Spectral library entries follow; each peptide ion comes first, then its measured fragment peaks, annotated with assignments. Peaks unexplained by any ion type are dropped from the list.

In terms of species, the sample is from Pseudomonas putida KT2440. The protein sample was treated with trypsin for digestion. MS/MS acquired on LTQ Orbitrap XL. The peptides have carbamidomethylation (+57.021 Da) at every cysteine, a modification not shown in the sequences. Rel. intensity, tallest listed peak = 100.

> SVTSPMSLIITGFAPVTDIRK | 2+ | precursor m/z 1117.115
416.30=33 y3+,
542.30=5 internal PMSLI,
828.50=41 y7+,
898.47=4 b9-H2O+,
899.54=28 y8+,
930.02=28 y17++,
1046.59=11 y9+,
1103.62=76 y10+,
1204.67=92 y11+,
1317.76=100 y12+,
1430.83=65 y13+,
1543.92=10 y14+,
1630.93=9 y15+,
1859.04=12 y17+
Reliability: 0.99